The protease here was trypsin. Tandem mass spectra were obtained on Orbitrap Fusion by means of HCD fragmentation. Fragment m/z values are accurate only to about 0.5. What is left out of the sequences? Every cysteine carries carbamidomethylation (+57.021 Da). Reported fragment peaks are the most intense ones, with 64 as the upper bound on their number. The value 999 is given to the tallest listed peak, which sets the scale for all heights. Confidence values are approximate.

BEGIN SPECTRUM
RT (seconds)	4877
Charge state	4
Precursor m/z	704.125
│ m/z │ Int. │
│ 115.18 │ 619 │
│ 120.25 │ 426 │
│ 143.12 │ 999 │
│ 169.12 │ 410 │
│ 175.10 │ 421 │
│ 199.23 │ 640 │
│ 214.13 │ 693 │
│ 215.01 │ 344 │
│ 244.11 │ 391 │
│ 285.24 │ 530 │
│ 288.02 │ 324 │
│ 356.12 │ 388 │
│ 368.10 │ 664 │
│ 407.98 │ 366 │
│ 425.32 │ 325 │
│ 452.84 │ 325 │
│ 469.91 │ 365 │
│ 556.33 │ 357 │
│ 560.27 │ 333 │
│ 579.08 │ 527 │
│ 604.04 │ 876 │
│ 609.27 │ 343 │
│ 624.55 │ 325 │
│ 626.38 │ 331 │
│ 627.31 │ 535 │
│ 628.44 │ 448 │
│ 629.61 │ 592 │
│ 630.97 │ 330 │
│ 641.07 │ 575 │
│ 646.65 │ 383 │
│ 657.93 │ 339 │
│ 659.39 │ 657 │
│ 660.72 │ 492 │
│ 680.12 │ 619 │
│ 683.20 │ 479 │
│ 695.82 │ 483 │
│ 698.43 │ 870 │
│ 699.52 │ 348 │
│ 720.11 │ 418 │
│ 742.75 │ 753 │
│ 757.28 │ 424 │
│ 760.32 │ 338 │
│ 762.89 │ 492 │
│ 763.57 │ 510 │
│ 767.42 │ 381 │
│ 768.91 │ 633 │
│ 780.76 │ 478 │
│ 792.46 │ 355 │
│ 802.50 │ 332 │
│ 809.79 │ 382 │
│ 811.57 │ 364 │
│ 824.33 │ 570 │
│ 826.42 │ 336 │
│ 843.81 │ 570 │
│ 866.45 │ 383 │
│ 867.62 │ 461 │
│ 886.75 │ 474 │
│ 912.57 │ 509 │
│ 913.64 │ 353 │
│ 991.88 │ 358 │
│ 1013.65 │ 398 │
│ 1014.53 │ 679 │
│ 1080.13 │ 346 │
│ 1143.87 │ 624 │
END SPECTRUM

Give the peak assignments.
115.18 (a2), 120.25 (imm(F)), 143.12 (b2), 175.10 (y1), 214.13 (b3), 285.24 (b4), 425.32 (y3), 556.33 (y4), 627.31 (y5), 698.43 (y6), 699.52 (y6 iso1), 811.57 (y7), 912.57 (y8), 913.64 (y8 iso1), 1013.65 (y9 or y19++), 1143.87 (y21++)

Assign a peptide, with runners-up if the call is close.
AAAAATAPYFHLLGTSGTVTTLAAMHLR, 99%

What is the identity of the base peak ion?
The peak at m/z 143.12 is assigned to b2, which represents the first 2 residues (AA), charge 1+.